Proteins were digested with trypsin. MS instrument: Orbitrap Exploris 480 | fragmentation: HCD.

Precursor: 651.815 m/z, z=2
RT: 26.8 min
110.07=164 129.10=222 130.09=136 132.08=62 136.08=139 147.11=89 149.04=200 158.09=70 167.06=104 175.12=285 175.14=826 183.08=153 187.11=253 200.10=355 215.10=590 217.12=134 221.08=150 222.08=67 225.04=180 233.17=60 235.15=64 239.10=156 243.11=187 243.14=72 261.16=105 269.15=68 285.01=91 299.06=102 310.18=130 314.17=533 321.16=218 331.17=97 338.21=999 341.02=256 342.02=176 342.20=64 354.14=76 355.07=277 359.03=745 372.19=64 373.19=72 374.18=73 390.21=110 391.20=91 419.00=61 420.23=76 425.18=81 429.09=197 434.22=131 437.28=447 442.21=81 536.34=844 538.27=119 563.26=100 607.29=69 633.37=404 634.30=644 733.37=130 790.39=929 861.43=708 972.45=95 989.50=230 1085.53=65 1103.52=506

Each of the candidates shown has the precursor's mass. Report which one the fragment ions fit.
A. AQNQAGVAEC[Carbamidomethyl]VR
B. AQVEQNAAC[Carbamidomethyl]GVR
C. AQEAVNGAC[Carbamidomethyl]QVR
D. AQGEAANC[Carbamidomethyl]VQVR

A, namely AQNQAGVAEC[Carbamidomethyl]VR.

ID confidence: very strong
What each peak is: y1-NH3 = 158.09, y1 = 175.12, b2-NH3 = 183.08, b2 = 200.10, b4-NH3 = 425.18, y3 = 434.22, b4 = 442.21, y4 = 563.26, y11-H2O++ = 607.29, y5 = 634.30, y6 = 733.37, y7 = 790.39, y8 = 861.43, y9-NH3 = 972.45, y9 = 989.50, y10-H2O = 1085.53, y10 = 1103.52